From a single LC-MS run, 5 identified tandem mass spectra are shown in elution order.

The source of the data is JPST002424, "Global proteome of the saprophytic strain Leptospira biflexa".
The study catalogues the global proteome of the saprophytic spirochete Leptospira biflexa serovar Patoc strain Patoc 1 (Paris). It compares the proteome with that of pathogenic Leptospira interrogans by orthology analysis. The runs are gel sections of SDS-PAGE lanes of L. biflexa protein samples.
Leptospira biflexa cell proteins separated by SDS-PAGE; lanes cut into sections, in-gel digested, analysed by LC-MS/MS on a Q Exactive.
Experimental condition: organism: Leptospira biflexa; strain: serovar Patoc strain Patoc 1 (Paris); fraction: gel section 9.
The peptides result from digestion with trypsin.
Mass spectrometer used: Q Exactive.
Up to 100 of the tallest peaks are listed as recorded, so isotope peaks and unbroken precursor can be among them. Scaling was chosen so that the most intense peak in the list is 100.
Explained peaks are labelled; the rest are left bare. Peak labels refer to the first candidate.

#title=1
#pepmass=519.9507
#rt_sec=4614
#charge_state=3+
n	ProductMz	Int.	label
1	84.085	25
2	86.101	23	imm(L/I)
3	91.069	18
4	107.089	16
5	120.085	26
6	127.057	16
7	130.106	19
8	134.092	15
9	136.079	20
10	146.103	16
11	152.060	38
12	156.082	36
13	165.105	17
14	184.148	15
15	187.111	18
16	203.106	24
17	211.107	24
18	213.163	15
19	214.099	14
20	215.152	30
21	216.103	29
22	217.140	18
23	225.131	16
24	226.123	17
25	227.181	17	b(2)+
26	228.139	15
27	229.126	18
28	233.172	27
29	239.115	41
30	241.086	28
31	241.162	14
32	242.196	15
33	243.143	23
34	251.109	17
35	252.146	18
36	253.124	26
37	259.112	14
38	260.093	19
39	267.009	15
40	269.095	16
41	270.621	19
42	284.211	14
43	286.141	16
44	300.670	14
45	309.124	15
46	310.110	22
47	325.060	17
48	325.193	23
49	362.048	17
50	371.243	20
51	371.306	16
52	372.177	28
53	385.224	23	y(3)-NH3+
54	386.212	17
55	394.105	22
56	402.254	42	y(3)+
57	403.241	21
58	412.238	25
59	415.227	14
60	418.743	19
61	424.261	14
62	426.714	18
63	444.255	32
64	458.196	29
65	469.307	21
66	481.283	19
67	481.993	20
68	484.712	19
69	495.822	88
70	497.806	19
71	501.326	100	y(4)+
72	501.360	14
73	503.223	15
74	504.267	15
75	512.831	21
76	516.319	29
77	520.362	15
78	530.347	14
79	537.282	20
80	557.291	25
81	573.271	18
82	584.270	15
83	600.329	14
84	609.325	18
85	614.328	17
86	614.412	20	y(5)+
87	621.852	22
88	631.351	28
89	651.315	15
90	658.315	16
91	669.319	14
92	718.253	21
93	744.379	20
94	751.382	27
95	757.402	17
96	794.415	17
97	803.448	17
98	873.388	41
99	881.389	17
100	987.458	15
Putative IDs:
1. LLEEESGDALVNIR: fairly high
Elemental formula: C66H112N18O25; Cleavages seen: 4 of 13

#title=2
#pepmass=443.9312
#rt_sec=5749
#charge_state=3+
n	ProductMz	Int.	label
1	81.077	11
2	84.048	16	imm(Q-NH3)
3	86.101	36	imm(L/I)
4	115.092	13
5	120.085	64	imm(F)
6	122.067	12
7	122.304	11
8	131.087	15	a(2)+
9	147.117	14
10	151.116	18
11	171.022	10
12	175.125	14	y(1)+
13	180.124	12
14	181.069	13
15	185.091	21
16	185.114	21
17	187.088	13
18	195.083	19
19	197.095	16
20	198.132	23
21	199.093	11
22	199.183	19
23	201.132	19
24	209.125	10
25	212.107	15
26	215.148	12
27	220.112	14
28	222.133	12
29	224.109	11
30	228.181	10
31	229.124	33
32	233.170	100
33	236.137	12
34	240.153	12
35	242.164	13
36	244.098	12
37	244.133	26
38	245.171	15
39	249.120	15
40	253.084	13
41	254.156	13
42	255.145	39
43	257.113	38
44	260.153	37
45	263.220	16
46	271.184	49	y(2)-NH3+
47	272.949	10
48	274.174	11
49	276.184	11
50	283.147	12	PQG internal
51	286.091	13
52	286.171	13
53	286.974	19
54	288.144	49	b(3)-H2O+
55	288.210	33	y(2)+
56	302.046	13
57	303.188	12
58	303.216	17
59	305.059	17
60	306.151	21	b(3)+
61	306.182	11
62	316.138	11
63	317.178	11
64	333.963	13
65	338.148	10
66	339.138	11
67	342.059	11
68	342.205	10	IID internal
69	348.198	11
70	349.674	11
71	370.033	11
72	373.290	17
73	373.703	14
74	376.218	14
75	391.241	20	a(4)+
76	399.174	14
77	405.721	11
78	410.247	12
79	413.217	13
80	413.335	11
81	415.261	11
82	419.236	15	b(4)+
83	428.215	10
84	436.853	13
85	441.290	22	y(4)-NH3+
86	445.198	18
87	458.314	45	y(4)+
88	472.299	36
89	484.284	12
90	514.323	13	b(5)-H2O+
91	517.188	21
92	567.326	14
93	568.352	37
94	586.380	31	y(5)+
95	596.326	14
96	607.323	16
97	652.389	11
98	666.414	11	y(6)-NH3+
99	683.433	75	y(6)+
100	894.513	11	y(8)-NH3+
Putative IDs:
1. GTFIIDPQGIIR: high
Elemental formula: C61H100N16O17; Cleavages seen: 7 of 11

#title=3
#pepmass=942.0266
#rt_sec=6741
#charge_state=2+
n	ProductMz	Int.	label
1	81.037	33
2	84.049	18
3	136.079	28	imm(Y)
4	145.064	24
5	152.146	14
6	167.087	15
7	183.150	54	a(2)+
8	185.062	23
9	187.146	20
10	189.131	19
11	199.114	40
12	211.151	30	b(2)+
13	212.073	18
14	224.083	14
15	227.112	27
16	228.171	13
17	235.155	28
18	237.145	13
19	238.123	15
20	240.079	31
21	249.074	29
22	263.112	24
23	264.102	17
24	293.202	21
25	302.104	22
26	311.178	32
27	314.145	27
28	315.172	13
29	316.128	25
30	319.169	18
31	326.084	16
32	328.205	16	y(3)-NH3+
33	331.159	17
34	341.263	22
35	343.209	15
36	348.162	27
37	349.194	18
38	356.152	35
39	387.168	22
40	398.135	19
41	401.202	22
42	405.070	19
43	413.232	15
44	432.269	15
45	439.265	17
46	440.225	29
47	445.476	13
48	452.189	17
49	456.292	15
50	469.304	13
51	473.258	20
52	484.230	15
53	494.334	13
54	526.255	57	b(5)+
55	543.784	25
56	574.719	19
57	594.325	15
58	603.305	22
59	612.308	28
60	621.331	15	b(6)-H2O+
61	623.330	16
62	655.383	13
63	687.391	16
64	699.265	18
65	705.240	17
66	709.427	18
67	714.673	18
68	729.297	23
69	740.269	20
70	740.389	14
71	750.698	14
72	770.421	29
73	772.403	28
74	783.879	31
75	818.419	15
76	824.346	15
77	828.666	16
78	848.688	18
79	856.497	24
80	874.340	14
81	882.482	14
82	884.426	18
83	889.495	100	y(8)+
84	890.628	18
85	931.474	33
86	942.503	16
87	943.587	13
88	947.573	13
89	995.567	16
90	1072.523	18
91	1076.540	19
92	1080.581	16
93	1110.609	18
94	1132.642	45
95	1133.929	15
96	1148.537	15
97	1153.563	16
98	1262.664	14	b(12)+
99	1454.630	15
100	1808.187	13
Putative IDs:
1. IPEEGLLLEPGNLYLGR: fairly high
Elemental formula: C86H139N21O26; Cleavages seen: 4 of 16

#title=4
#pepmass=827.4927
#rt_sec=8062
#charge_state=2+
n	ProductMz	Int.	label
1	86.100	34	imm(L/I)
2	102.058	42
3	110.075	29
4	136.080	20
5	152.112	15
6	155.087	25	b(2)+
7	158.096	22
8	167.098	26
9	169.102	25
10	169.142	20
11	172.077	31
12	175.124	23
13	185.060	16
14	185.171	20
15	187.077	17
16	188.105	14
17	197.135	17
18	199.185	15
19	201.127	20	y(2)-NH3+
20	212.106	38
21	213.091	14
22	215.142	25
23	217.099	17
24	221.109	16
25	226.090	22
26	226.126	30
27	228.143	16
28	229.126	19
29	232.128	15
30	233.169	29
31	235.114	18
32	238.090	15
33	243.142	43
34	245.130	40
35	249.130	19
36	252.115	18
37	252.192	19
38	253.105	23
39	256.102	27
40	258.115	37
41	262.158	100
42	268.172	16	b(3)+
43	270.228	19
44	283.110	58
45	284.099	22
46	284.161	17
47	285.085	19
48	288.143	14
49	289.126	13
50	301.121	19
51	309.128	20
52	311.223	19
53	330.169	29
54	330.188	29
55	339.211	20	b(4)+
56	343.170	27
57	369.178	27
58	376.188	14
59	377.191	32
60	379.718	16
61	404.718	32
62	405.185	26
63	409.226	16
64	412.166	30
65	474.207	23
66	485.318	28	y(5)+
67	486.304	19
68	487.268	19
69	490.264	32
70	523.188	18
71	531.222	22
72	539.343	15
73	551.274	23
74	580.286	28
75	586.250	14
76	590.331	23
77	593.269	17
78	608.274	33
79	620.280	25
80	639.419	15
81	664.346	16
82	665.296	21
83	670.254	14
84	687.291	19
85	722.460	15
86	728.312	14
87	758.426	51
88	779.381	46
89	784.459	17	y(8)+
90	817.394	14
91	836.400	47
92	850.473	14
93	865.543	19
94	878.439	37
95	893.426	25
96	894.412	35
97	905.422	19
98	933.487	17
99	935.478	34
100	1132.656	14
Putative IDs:
1. GPLAAIFSLDALPAVAK: fairly high
Elemental formula: C78H128N18O21; Cleavages seen: 5 of 16

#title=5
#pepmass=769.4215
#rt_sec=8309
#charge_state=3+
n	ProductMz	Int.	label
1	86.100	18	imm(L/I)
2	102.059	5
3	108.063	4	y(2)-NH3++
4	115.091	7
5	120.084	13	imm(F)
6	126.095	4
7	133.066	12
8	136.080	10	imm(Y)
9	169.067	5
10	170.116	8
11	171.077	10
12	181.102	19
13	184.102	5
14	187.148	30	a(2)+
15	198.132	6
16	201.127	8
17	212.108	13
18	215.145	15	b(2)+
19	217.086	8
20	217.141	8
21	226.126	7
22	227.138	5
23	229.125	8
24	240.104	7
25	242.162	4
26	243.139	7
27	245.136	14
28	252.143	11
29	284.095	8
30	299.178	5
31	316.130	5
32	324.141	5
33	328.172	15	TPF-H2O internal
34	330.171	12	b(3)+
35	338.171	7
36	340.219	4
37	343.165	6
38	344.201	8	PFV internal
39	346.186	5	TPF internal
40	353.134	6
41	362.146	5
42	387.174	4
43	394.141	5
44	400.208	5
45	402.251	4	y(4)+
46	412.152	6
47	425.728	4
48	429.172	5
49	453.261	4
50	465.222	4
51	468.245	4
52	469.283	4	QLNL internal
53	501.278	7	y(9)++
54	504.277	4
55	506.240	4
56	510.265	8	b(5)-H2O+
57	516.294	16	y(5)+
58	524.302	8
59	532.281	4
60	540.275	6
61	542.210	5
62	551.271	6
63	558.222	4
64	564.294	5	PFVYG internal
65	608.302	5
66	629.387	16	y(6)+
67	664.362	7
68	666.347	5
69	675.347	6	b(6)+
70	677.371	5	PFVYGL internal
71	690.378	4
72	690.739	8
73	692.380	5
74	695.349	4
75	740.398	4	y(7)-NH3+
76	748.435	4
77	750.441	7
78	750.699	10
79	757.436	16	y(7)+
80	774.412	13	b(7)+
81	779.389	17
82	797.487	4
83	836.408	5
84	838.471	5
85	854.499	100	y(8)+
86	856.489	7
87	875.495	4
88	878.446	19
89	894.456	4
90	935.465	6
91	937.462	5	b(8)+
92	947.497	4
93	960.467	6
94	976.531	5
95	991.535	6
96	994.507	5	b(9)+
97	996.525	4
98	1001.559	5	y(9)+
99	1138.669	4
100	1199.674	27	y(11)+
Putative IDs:
1. TLDTPFVYGLPTFPQLNLGGR: high
Elemental formula: C108H164N26O30; Cleavages seen: 13 of 20